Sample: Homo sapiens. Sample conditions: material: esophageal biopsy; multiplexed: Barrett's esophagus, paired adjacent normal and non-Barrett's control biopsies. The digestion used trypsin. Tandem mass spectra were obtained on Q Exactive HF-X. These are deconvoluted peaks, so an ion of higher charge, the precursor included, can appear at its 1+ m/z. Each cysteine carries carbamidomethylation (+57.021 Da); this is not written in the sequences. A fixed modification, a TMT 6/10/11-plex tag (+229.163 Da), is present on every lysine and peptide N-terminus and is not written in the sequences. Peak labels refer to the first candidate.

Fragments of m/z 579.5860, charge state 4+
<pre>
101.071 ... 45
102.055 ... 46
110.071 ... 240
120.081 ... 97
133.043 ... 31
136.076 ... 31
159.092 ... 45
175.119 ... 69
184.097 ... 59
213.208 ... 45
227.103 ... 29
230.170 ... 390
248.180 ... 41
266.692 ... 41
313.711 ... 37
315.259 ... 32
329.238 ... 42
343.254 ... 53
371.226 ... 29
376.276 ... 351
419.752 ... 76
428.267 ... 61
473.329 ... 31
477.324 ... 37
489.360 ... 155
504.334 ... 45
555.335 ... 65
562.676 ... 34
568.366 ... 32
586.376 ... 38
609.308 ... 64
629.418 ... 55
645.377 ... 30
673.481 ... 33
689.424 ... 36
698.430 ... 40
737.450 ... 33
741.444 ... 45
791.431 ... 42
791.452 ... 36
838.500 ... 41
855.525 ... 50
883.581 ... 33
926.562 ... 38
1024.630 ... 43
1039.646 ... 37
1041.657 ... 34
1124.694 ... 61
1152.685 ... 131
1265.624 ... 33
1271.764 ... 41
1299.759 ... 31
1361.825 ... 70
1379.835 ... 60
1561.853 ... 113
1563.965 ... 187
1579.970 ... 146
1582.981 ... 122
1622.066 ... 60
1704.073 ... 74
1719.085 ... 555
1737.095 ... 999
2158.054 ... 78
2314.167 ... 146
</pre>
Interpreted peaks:
- intact tag, 230.170
- y1, 376.276
- imm. H, 110.071
- y2, 489.360
- b7, 1152.685
- b10, 1561.853
- imm. F, 120.081
- a7, 1124.694
- imm. Q, 101.071
- b6, 1024.630
- a8, 1271.764
- y3++, 313.711
- y4-NH3, 737.450
- b8, 1299.759
Plausible peptides: {"KGVSHGQFFDQHLK": "99%"}
Mods: only the fixed ones | Precursor mass error: -0.2 ppm | Intensity explained: 30% | Bond coverage: 7 of 13 | Precursor neutral mass: 2314.315 Da | Order not fixed by the main ion series: K1-G6, F9-D10